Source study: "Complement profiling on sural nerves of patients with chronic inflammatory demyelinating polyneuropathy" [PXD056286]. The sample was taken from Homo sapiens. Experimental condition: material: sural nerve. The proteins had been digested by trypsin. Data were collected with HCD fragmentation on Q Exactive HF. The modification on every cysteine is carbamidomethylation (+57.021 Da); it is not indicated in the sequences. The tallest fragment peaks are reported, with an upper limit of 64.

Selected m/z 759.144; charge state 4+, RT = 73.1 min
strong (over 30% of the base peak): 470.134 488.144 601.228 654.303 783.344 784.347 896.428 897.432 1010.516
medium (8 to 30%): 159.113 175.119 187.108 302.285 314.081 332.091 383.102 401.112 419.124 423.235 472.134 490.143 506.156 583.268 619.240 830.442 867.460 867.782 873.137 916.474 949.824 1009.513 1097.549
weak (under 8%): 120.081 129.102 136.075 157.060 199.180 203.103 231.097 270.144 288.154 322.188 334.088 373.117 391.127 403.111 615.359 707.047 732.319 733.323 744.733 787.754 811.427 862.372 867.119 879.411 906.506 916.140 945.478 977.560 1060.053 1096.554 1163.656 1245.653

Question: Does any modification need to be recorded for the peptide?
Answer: Modifications to report: none.

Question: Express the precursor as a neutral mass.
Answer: First m/z − 1.00728, then × 4: 3032.547 Da.

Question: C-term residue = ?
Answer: Arginine, symbol R.

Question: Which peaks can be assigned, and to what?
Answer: 136.075 is imm. Y; 159.113 is a2; 175.119 is y1; 187.108 is b2; 270.144 is b3-H2O; 288.154 is b3; 615.359 is y6; 707.047 is y19^3; 744.733 is y20^3; 784.347 is b8-H2O; 787.754 is y21^3; 811.427 is y22^3; 830.442 is y23^3; 873.137 is y24^3; 879.411 is b16^2; 897.432 is b9-H2O; 906.506 is y8; 916.140 is y25^3; 916.474 is y25^3 M+1; 949.824 is y26^3; 977.560 is y9; 1060.053 is y19^2; 1163.656 is y11

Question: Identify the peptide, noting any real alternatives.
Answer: {"SVTEQGAELSNEERNLLSVAYKNVVGAR": "high"}

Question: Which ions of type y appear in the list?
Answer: y1, y6, y8, y9, y11, y19, y20, y21, y22, y23, y24, y25 and y26.

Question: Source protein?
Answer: 14-3-3 protein zeta/delta (YWHAZ, P63104), residues 28 to 55.